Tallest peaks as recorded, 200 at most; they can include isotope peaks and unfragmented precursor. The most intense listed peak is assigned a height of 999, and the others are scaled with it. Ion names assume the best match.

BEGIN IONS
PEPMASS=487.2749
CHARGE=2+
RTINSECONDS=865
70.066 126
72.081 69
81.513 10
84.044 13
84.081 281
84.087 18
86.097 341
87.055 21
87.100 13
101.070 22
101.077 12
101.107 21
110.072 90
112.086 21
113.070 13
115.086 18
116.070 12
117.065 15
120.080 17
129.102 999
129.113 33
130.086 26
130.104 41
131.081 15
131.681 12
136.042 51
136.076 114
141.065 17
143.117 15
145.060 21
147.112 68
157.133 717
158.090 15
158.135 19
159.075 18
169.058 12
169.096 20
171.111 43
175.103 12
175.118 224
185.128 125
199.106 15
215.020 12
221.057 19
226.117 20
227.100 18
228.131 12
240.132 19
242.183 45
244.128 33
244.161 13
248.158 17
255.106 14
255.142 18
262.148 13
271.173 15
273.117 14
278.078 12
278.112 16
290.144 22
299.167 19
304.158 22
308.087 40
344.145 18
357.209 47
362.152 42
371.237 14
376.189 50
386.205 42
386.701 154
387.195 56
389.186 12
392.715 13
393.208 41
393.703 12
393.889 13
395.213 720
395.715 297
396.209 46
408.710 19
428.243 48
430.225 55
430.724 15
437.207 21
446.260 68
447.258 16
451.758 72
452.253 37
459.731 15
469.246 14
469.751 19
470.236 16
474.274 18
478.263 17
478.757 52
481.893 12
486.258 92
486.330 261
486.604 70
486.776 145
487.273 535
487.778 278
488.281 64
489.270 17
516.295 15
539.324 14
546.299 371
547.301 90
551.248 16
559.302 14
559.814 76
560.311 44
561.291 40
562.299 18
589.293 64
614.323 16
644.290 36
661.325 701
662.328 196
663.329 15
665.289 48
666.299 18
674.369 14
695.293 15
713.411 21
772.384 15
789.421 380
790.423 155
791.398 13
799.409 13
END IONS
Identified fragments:
y1	175.118
y2	262.148
y3	376.189
y5	546.299
y6	661.325
y7	789.421
y7++	395.213
y8++	451.758
b2	185.128
y1-NH3	158.090
y7-H2O++	386.205
y7-NH3++	386.701
a2	157.133
precursor-H2O++	478.263
precursor-NH3++	478.757
precursor++	487.273
GL-CO internal	143.117
GL internal	171.111
KD internal	244.128
Imm-K-NH3	84.081
Imm-L/I	86.097
Imm-N	87.055
Imm-K	101.107
Imm-R-NH3	112.086
Imm-R	129.113
Imm-L/I 13C	87.100
a2 13C	158.135
y7++ 13C	395.715
precursor++ 13C	487.778
precursor++ 13C2	488.281
y5 13C	547.301
y6 13C	662.328
y6 13C2	663.329
y7 13C	790.423
Likeliest peptide: AIKDGLNSR (confidence 99%)
PTMs: none
Chemical formula: C40H72N14O14
Theoretical neutral mass: 972.5352 Da
Mass error: +0.0 ppm
Bonds covered: 7 of 8
Organism: Nasonia vitripennis
Precursor neutral mass: 972.535 Da

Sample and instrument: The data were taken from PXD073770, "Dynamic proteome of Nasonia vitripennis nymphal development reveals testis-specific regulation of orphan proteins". Source species: Nasonia vitripennis. The digesting enzyme was trypsin. Analysis was carried out on Q Exactive HF.